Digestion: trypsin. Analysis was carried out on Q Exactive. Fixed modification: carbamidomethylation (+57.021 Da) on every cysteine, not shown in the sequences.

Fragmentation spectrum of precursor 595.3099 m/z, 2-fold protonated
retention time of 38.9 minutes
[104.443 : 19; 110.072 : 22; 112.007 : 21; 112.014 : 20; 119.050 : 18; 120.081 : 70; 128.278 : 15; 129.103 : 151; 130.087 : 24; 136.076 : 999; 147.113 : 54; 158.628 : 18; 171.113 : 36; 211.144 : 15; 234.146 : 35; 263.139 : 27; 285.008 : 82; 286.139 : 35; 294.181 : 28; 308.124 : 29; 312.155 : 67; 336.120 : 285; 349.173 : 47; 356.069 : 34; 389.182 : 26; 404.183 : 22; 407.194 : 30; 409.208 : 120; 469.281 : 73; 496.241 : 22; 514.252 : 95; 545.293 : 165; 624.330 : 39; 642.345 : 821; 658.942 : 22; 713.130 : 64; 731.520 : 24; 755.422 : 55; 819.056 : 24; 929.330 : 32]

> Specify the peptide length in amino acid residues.
A total of 11 residues.

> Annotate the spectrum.
y1: 147.113
y2: 234.146
y3: 349.173
y5: 545.293
y6: 642.345
y7: 755.422
b3: 336.120
y1-H2O: 129.103
y1-NH3: 130.087
y6-H2O: 624.330
a3: 308.124
internal IP: 211.144
internal YV: 263.139
internal PPV: 294.181
internal PVD: 312.155
internal PPVD: 409.208
internal PPVDS: 496.241
imm. Y: 136.076

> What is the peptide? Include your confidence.
GDYVIPPVDSK
Est. probability: 99%
Other possibilities: none found

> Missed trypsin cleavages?
No.

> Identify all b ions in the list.
b3.